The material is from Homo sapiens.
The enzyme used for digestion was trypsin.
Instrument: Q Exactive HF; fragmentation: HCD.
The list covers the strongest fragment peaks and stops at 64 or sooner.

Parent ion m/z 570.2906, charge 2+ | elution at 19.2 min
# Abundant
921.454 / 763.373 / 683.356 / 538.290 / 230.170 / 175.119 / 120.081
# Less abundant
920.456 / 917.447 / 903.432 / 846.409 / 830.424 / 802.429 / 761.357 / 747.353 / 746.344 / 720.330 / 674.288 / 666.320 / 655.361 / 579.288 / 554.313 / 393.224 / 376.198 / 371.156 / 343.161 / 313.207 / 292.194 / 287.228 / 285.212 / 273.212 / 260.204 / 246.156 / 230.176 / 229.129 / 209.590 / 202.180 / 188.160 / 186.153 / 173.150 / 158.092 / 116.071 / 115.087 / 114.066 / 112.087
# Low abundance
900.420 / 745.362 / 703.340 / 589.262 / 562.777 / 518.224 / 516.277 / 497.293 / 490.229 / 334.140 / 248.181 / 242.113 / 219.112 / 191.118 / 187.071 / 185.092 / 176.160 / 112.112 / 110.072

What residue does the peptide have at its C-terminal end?
The residue is arginine (R).

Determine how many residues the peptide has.
8 residues in total.

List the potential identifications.
(tmt)-M(ox)PSGEFAR 0.99

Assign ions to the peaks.
175.12 -> y1 +R | 246.16 -> y2 +A | 393.22 -> y3 +F | 579.29 -> y5 +GE | 666.32 -> y6 +S | 763.37 -> y7 +P | 747.35 -> b5 | 158.09 -> y1-NH3 | 229.13 -> y2-NH3 | 376.20 -> y3-NH3 | 745.36 -> y7-H2O | 746.34 -> y7-NH3 | 497.29 -> b3-CH4SO | 554.31 -> b4-CH4SO | 683.36 -> b5-CH4SO | 830.42 -> b6-CH4SO | 538.29 -> precursor-CH4SO 2+ | 242.11 -> int(PSG) | 334.14 -> int(GEF) | 371.16 -> int(PSGE) | 518.22 -> int(PSGEF) | 589.26 -> int(PSGEFA) | 112.09 -> immonium R-NH3 | 120.08 -> immonium F | 230.17 -> intact tag

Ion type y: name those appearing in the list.
y1, y2, y3, y5, y6 and y7.